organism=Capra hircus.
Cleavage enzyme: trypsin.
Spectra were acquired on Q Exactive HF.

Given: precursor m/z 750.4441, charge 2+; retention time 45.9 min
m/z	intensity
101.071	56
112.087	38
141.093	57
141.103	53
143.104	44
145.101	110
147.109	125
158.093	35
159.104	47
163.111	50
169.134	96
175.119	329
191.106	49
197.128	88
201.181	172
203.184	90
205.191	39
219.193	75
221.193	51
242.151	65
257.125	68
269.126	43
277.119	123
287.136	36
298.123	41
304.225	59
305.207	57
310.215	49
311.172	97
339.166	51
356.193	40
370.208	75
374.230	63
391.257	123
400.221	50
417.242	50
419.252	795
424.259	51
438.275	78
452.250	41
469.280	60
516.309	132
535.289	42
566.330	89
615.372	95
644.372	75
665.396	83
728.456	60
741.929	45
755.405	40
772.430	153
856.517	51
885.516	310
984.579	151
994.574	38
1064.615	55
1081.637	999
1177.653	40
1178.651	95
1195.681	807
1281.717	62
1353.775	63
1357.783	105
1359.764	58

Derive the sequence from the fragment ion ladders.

The precursor ion at m/z 750.4441 carries charge 2+, so its neutral mass is 1498.874 Da.

y fragments, read from the C-terminus, starting with one water and one proton (19.018):
y1 175.119: +156.101 = R
y3 417.242: +242.123 = maybe E + L/I; order not shown
y5 644.372: +227.130 = maybe A + R, or L/I + N, or Q + V; order not shown
y6 772.430: +128.058 = Q
y7 885.516: +113.086 = L/I
y9 1081.637: +196.121 = maybe P + V; order not shown
Subtracting the last y ion from MH+: 418.24 = N with the terminal +304.21

From the N-terminus, the b series, with one proton (1.007) as its origin:
b1 419.252: +418.245 = N with the terminal +304.21
b2 516.309: +97.057 = P
b3 615.372: +99.063 = V
b4 728.456: +113.084 = L/I
b5 856.517: +128.061 = Q
b6 984.579: +128.062 = Q

Given the precursor mass, the b ion at 984.579 and the y ion at 417.242 break bonds that are 99.07 apart: V

Reading, N- to C-terminus: (+304.21)-NPVLQQV{242.123}R (unresolved stretches are given as masses). Leu and Ile weigh the same, so both are written L.

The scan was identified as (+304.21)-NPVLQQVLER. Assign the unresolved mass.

- LE: calculated 242.127, observed 242.123
The whole peptide comes to 1498.877 Da, against 1498.874 measured.

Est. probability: 99%
Fragment matches: 1081.637 y9 | 419.252 b1 | 175.119 y1 | 885.516 y7 | 772.430 y6 | 984.579 b6 | 516.309 b2 | 391.257 a1 | 169.134 internal-PV-CO | 615.372 b3 | 566.330 internal-PVLQQ | 197.128 internal-PV | 665.396 internal-PVLQQV | 644.372 y5 | 370.208 internal-LQQ | 257.125 internal-QQ | 242.151 internal-LQ | 728.456 b4 | 469.280 internal-VLQQ | 101.071 imm. Q | 1064.615 y9-NH3 | 856.517 b5 | 417.242 y3 | 400.221 y3-NH3 | 310.215 internal-PVL | 741.929 p-NH3++ | 755.405 y6-NH3 | 356.193 internal-QQV | 112.087 imm. R-NH3 | 287.136 y2-NH3 | 158.093 y1-NH3